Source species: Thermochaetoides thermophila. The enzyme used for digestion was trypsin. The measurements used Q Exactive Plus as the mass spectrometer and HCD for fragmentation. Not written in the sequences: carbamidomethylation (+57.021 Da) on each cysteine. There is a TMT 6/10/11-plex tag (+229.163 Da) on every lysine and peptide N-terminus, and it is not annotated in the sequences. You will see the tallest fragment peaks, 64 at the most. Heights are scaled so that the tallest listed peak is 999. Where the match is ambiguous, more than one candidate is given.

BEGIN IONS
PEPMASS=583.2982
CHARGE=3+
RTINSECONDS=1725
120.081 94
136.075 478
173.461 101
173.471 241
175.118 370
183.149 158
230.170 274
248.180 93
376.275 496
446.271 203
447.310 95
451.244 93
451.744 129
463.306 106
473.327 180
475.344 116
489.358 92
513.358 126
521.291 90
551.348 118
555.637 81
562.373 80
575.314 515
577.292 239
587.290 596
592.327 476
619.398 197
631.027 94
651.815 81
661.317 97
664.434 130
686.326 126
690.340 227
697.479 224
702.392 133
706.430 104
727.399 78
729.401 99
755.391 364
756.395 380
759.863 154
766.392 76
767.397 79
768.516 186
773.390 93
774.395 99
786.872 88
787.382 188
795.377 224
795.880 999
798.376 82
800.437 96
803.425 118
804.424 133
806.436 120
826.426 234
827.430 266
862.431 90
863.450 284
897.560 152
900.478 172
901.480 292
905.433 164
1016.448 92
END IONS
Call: unknown